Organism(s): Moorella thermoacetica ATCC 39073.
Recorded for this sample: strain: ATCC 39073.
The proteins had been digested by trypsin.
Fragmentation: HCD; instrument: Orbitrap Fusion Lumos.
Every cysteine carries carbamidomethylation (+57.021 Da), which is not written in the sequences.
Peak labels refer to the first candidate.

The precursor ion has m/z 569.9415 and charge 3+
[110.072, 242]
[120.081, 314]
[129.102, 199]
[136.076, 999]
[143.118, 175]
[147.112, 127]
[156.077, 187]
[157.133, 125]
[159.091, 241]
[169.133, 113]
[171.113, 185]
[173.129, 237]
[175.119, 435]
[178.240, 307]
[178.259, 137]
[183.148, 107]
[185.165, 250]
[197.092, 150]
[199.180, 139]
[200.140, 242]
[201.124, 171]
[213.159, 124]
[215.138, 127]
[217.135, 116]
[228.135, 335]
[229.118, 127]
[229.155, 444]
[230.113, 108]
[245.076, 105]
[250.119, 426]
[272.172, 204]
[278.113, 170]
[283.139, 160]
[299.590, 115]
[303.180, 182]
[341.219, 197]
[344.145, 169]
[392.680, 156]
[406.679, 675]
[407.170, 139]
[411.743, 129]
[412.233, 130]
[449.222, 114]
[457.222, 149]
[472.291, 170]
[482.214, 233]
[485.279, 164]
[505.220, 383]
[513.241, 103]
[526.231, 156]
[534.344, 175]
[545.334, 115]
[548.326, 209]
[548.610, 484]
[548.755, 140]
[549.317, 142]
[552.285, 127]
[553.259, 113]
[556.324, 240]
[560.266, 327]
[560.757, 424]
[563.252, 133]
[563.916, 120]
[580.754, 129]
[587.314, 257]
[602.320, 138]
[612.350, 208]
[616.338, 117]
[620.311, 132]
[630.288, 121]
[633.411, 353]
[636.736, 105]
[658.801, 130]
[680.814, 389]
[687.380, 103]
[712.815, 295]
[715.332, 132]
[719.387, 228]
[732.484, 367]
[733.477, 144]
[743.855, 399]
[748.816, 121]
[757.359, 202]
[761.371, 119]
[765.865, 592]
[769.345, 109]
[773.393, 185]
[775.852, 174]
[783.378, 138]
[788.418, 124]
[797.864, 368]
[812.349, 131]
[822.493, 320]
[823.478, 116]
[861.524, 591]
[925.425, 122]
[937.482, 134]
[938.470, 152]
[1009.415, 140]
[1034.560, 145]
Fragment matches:
  175.119 y1 +R
  620.311 y5
  783.378 y6 +Y
  580.754 y9^2 +PE(ca)I
  712.815 y11^2 +TY
  769.345 y12^2 +I
  513.241 y12^3
  797.864 y13^2 +G
  171.113 b2 +LG
  812.349 b7
  925.425 b8 +I
  485.279 y4-CH4SO
  548.755 y9-CH4SO^2
  680.814 y11-CH4SO^2
  765.865 y13-CH4SO^2
  143.118 a2
  548.610 parent-CH4SO^3
  136.076 immonium Y
Call: LGITYPEIYAM(ox)QVR plus a calcium ion in place of two protons (+37.947 Da), site not determined
Match confidence: 60%
Observed mass: 1706.803 Da